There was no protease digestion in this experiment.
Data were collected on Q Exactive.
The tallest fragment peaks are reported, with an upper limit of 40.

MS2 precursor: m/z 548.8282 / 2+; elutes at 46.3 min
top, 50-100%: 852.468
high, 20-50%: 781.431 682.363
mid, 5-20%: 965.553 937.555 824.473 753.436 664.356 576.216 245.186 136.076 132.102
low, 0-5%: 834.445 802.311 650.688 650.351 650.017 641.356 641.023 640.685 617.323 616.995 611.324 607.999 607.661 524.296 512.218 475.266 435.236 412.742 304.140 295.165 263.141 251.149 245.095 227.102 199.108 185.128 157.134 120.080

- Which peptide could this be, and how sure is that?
  1. RPNGVSAVALL | 0.99

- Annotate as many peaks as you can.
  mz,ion
132.102,y1
245.186,y2
524.296,b5
611.324,b6
682.363,b7
781.431,b8
852.468,b9
965.553,b10
664.356,b7-18
753.436,a8
824.473,a9
937.555,a10
157.134,internal AL-28
185.128,internal AL

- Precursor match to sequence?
  The calculated m/z comes out at 548.8273, for an error of +1.6 ppm.